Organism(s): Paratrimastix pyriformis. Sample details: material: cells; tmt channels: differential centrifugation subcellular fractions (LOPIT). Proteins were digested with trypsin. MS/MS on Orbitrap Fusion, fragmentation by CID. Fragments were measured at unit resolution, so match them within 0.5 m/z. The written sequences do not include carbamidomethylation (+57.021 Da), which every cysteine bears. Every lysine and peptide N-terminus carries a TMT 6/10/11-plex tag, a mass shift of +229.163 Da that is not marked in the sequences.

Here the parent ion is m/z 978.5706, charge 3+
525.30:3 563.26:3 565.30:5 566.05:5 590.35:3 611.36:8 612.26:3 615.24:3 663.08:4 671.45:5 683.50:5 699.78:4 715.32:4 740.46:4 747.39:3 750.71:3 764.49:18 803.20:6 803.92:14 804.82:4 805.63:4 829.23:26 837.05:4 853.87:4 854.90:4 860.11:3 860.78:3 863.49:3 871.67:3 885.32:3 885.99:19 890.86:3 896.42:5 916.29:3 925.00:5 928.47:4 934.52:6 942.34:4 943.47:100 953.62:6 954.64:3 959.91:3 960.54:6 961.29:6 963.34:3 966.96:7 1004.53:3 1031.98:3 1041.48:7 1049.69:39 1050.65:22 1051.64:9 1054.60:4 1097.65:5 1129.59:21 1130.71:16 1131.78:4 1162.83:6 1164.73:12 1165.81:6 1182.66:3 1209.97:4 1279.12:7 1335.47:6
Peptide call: FGRPVLLESLGEEIDPVLEPILLR
Conf.: 0.99
Molecular formula: C133[13C]4H226N31[15N]O38
Theoretical neutral mass: 2932.6840 Da
Precursor mass error: +2.0 ppm
Bond coverage: 7 of 23
Observed mass: 2932.690 Da
Order not fixed by the main ion series: F1-R3, P4-E12, P16-L18, P20-R24
Assignments: 943.47 -> b15^2 | 1049.69 -> y9 | 829.23 -> b13^2 | 1050.65 -> y9 isotope | 885.99 -> b14^2 | 764.49 -> b12^2 | 1164.73 -> y10 | 611.36 -> y5 | 1165.81 -> y10 isotope | 1097.65 -> b18^2 | 740.46 -> y6 | 612.26 -> y5 isotope | 590.35 -> b3